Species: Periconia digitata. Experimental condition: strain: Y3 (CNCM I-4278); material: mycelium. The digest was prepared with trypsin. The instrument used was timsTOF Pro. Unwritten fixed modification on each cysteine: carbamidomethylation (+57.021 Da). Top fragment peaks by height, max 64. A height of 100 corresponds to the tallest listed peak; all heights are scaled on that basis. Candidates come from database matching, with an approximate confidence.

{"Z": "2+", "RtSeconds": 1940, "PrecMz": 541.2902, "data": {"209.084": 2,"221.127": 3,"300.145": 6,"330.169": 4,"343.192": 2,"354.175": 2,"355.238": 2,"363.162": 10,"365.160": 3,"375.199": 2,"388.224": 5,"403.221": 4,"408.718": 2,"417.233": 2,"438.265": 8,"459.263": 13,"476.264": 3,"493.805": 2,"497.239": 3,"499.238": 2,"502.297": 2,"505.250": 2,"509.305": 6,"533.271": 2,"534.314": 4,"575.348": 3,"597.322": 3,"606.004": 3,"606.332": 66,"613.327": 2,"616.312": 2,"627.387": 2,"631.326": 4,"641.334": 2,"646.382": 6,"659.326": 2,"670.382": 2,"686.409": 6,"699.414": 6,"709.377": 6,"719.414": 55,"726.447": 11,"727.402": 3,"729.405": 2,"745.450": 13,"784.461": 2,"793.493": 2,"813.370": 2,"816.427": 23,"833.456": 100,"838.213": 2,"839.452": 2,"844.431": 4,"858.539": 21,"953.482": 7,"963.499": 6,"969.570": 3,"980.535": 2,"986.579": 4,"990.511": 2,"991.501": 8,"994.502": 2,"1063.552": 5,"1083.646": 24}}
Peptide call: TFNLFANVR
Estimated confidence: confident
PTMs: none; Molecular formula: C50H76N14O13; Theoretical neutral mass: 1080.5716 Da; Precursor mass error: -5.3 ppm; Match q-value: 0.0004; Measured neutral mass: 1080.566 Da
Identified fragments: 221.127: a2 | 363.162: b3 | 375.199: int FNL | 388.224: y3 | 408.718: y7-NH3^2 | 417.233: y7^2 | 459.263: y4 | 606.332: y5 | 719.414: y6 | 816.427: y7-NH3 | 833.456: y7 | 963.499: y8-NH3 | 980.535: y8